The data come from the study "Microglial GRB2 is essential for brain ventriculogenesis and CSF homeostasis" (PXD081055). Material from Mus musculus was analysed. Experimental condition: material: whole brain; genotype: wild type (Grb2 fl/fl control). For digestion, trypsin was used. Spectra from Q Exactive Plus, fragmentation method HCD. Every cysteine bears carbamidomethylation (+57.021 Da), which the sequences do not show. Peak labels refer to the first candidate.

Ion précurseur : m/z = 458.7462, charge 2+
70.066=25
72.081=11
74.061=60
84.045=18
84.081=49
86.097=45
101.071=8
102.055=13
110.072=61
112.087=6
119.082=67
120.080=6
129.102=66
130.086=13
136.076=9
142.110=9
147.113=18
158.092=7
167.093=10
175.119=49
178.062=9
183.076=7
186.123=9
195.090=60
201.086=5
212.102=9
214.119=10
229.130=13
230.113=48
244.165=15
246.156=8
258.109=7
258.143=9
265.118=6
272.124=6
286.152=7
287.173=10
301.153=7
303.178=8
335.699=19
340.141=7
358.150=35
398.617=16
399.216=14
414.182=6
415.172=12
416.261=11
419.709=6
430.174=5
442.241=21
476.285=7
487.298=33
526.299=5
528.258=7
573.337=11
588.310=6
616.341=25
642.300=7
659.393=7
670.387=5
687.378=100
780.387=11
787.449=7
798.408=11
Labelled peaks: 175.119 = y1 | 303.178 = y2 | 416.261 = y3 | 487.298 = y4 | 616.341 = y5 | 687.378 = y6 | 230.113 = b2 | 301.153 = b3 | 158.092 = y1-NH3 | 286.152 = y2-NH3 | 798.408 = y7-NH3 | 399.216 = y7-H2O 2+ | 212.102 = b2-H2O | 74.061 = a1 | 272.124 = int. AEA | 84.045 = E-H2O immonium | 86.097 = L/I immonium | 101.071 = Q immonium | 102.055 = E immonium | 112.087 = R-NH3 immonium
Likeliest peptide: TQAEALQR (99%)
Mods: none; Chemical formula: C37H65N13O14; Mass error: +0.5 ppm; Backbone bonds with an ion: 6 of 7; Precursor neutral mass: 915.478 Da